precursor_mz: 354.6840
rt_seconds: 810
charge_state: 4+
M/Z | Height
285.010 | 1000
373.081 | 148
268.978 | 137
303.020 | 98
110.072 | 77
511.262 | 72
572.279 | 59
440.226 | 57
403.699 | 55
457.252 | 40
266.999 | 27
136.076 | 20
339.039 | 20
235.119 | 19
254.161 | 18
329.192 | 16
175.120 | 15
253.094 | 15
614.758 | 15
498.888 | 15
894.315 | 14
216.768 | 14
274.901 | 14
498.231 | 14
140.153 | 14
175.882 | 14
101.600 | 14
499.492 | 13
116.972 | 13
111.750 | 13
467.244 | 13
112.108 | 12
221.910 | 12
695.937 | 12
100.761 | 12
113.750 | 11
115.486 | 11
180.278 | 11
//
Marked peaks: y1+ +R 175.120, y3+ +PG 329.192, y4+ +Q 457.252, y5+ +D 572.279, y7++ +PH 403.699, b2+ +RP 254.161, b4+ +AD 440.226, b5+ +A 511.262, H immonium 110.072
Sequences that fit:
* RPADAVPHDQPGR: very high, 99%
Mods: none; Theoretical neutral mass: 1414.7066 Da; Error: +0.2 ppm; Bond coverage: 8 of 12; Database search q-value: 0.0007; Observed mass: 1414.707 Da

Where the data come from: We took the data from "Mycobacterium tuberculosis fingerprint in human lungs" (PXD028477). The study's record names Homo sapiens and Mycobacterium tuberculosis H37Rv. Sample conditions: material: exhaled breath condensate; extract: total protein, trypsin digest. Protease for the digest: trypsin. The instrument was Q Exactive HF-X.